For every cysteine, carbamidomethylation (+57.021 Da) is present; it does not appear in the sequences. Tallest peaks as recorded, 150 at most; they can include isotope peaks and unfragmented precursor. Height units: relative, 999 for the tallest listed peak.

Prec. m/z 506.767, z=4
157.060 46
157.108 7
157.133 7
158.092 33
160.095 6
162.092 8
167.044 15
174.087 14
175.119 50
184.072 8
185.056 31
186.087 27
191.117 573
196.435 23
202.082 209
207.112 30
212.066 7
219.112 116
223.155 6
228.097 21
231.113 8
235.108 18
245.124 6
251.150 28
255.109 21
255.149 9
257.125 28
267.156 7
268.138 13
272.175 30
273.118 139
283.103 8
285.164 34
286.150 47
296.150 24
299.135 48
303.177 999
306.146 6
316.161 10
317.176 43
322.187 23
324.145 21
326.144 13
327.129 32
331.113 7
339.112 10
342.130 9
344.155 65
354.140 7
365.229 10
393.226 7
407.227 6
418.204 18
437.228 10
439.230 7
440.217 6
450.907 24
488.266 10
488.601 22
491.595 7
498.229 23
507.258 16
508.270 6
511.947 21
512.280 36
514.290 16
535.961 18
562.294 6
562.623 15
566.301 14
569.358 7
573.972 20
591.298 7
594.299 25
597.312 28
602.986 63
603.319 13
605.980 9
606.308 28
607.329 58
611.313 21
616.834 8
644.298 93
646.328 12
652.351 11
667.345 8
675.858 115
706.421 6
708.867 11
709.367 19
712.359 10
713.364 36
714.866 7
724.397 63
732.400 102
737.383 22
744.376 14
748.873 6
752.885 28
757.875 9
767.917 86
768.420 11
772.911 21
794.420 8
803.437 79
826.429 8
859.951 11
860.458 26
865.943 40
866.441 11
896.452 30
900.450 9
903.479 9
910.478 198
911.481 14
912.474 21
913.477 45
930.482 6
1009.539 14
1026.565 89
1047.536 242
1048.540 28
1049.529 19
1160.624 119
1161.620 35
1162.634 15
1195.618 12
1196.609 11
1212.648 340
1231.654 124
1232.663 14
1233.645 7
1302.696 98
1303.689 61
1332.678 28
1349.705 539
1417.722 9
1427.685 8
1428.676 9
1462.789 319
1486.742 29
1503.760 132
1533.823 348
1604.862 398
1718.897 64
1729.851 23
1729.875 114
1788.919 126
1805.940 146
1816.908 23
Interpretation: AFSNAALHWILRPEDQR (confidence 0.99)
Mods: none; Elemental formula: C91H138N28O25; Monoisotopic mass: 2023.0388 Da; Matched intensity: 64%; Cleavages seen: 13 of 16; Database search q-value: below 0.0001; Protein match: Methyltransferase domain-containing protein (SMACR_01627, A0A8S9A0M5); Protein positions: 117-133; Measured neutral mass: 2023.039 Da
Assignments: y1-H2O (157.108), y1-NH3 (158.092), internal SN-CO (174.087), y1 (175.119), internal SN-H2O (184.072), internal NA (186.087), a2 (191.117), internal SN (202.082), internal FS-CO (207.112), b2 (219.112), internal LH-CO (223.155), internal FS (235.108), internal LH (251.150), internal SNA-H2O (255.109), internal NAA (257.125), internal SNA (273.118), y2-H2O (285.164), y2-NH3 (286.150), internal HW-CO (296.150), y2 (303.177), b3 (306.146), internal ALH (322.187), internal HW (324.145), internal PED (342.130), internal SNAA (344.155), internal AALH (393.226), y3 (418.204), internal LHW (437.228), y11^3 (488.266), internal RPED (498.229), y12^3 (511.947), y12^3 13C (512.280), internal WILR (569.358), y5 (644.298), y13-NH3^2 (794.420), y14^2 (859.951), y7-NH3 (896.452), y15^2 (903.479), y7 (913.477), y8-NH3 (1009.539), y8 (1026.565), y9-NH3 (1195.618), y9 (1212.648), y10-NH3 (1332.678), y10 (1349.705), y11 (1462.789), y12 (1533.823), y13 (1604.862), y14 (1718.897), y15-NH3 (1788.919), y15 (1805.940)

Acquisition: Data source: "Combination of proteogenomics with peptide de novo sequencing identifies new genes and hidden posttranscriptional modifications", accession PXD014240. This one is from Sordaria macrospora. Recorded for this sample: strain: R19027 (wild type); genotype: wild type; genome: PRJNA391581; material: mycelium; time: 7 days; medium: BMM liquid medium; method: trypsin digestion, pH 8. Proteins were proteolysed with trypsin.